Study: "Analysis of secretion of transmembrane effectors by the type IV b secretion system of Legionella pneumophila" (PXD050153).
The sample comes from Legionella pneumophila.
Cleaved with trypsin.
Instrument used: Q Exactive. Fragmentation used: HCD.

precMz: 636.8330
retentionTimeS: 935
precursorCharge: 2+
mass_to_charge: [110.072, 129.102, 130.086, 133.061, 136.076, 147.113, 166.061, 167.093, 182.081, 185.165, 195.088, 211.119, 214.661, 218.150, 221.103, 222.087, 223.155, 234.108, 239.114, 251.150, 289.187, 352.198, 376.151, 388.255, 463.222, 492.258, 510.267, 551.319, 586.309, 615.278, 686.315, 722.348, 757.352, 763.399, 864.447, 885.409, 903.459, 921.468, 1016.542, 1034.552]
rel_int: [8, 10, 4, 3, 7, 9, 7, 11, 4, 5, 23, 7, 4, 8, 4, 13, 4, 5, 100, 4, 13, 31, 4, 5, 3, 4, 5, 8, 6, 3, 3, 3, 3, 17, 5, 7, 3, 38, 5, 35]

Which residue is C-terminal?
It is lysine (K).

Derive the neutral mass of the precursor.
1271.651 Da, from (m/z − 1.00728) × 2.

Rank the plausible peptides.
THIGTPDYVAAK
Estimated probability: 99%

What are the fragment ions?
147.113 [y1+ +K] | 218.150 [y2+ +A] | 289.187 [y3+ +A] | 388.255 [y4+ +V] | 551.319 [y5+ +Y] | 763.399 [y7+ +PD] | 864.447 [y8+ +T] | 921.468 [y9+ +G] | 1034.552 [y10+ +I] | 586.309 [y11++ +H] | 239.114 [b2+ +TH] | 352.198 [b3+ +I] | 510.267 [b5+ +GT] | 722.348 [b7+ +PD] | 885.409 [b8+ +Y] | 129.102 [y1-H2O+] | 130.086 [y1-NH3+] | 903.459 [y9-H2O+] | 1016.542 [y10-H2O+] | 221.103 [b2-H2O+] | 492.258 [b5-H2O+] | 211.119 [a2+] | 223.155 [internal-HI-CO] | 251.150 [internal-HI] | 376.151 [internal-PDY] | 110.072 [imm H] | 136.076 [imm Y]

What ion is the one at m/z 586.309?
m/z 586.309 represents y11++, namely the last 11 residues (HIGTPDYVAAK), charge 2+.

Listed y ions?
y1, y2, y3, y4, y5, y7, y8, y9, y10 and y11.

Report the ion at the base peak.
m/z: 239.114 | Ion: b2+ | Description: the first 2 residues (TH), charge 1+